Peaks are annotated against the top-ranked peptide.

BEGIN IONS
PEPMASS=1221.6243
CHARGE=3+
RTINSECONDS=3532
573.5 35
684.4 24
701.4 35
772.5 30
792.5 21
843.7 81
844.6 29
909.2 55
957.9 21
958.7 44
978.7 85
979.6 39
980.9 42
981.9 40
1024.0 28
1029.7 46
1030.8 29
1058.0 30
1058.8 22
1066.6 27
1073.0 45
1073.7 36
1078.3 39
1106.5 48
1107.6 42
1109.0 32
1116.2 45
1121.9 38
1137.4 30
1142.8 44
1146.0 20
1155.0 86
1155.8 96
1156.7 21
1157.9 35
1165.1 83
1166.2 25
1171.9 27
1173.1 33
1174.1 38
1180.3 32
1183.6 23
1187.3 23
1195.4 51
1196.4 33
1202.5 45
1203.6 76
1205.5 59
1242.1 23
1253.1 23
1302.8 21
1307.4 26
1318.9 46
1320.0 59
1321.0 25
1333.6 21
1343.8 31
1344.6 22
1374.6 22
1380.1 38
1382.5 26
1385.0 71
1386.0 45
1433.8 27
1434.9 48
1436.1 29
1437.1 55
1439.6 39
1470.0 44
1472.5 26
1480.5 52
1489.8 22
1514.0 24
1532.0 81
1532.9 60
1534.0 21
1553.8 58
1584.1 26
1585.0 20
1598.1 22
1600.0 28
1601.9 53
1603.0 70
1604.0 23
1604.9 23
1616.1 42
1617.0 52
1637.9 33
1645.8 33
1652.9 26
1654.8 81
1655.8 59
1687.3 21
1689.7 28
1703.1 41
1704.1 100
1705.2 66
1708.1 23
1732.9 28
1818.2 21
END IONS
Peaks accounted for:
978.7 → y8
1106.5 → y9 +Q
1318.9 → y11 +VL
1433.8 → y12 +D
1645.8 → y14 +LV
1703.1 → y15 +G
1818.2 → y16 +D
1380.1 → y24++
1553.8 → y27++ +FSL
792.5 → y6 or b8
979.6 → y8 M+1
1107.6 → y9 M+1
Peptide matches: {"SIGVSNFSLEQLKEANKDGLVDVLQGEYNLLNR": "90%"}
Chemical formula: C160H260N44O54 | Precursor mass error: -12.0 ppm | Matched intensity: 13% | Bonds covered: 9 of 32 | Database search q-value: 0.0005 | Taxon: Bacillus subtilis | Order not shown by the fragments: S1-N6, F7-L9, E10-K17, L20-V21, V23-L24, G26-R33

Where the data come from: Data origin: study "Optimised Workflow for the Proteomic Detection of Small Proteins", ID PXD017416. The specimen is from Bacillus subtilis subsp. subtilis str. 168. Recorded for this sample: strain: 168 trp+; material: cells (intracellular proteins); extract: Arg-C digest; method: LTQ Orbitrap Elite, CID. Fragmentation by CID. Fragment tolerance: 0.5 m/z.